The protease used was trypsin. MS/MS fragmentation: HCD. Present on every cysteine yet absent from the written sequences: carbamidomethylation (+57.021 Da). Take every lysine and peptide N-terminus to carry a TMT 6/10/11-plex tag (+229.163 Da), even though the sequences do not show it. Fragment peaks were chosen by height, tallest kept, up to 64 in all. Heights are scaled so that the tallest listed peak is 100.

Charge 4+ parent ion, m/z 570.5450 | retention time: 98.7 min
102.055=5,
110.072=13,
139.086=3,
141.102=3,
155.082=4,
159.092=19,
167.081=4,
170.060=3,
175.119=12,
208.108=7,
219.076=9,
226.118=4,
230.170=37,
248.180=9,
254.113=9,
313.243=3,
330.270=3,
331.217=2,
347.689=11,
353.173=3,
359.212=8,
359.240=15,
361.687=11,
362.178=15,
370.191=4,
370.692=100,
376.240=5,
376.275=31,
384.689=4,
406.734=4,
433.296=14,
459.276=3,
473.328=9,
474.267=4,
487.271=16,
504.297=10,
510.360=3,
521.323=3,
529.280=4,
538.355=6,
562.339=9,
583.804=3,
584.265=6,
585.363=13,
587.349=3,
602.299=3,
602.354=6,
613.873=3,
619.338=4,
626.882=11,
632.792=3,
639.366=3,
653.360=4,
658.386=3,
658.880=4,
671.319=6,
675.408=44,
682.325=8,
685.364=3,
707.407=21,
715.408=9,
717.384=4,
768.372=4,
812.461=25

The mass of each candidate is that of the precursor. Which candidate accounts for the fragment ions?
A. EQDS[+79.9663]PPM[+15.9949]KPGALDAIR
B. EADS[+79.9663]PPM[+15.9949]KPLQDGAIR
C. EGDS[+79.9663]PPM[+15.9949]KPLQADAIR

Answer: A (EQDS[+79.9663]PPM[+15.9949]KPGALDAIR).

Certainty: firm, 99%
Assignments:
175.119  y1
359.240  y3
474.267  y4
587.349  y5
658.386  y6
715.408  y7
812.461  y8
406.734  y8++
585.363  y9++
658.880  y10++
707.407  y11++
359.212  b1
487.271  b2
602.299  b3
626.882  y10-CH4SO++
675.408  y11-CH4SO++
671.319  b4-H3PO4
768.372  b5-H3PO4
685.364  b8-H3PO4++
331.217  a1
459.276  a2
226.118  int. PGA
602.354  int. PM[+15.9949]K
102.055  immonium E
230.170  intact tag